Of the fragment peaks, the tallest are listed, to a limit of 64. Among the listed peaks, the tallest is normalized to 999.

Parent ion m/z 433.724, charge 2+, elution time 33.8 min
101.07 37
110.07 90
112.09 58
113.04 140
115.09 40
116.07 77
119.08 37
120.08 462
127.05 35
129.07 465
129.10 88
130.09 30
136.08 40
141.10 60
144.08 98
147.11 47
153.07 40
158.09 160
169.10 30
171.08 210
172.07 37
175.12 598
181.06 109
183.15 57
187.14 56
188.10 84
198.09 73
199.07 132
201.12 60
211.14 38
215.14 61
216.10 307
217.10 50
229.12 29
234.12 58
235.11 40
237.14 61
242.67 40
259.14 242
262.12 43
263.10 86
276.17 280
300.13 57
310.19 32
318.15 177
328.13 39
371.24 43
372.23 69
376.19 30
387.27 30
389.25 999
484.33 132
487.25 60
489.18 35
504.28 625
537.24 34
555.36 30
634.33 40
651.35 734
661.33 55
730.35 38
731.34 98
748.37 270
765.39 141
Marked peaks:
  175.12 y1
  276.17 y2
  389.25 y3
  504.28 y4
  651.35 y5
  765.39 y6
  216.10 b2
  158.09 y1-NH3
  259.14 y2-NH3
  371.24 y3-H2O
  372.23 y3-NH3
  487.25 y4-NH3
  634.33 y5-NH3
  748.37 y6-NH3
  198.09 b2-H2O
  199.07 b2-NH3
  188.10 a2
  187.14 int(LT-CO)
  201.12 int(DL-CO)
  215.14 int(LT)
  229.12 int(DL)
  234.12 int(NF-CO)
  235.11 int(FD-CO)
  262.12 int(NF)
  263.10 int(FD)
  376.19 int(FDL)
  112.09 imm R-NH3
  120.08 imm F
Putative IDs:
* TNFDLTR (confidence 99%)
PTMs: none | Formula: C37H59N11O13 | Share of listed intensity explained: 68% | From protein: Glycine--tRNA ligase (glyQS, A0AA87NR43) | Residues: 275-281 | Precursor neutral mass: 865.433 Da

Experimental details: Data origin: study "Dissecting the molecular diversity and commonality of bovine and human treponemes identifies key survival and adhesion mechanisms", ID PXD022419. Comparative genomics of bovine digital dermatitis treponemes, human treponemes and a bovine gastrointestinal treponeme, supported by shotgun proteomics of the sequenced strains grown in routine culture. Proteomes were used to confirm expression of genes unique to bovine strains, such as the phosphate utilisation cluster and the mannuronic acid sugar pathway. Proteolytic enzyme: trypsin. What were the spectra measured on? Q Exactive.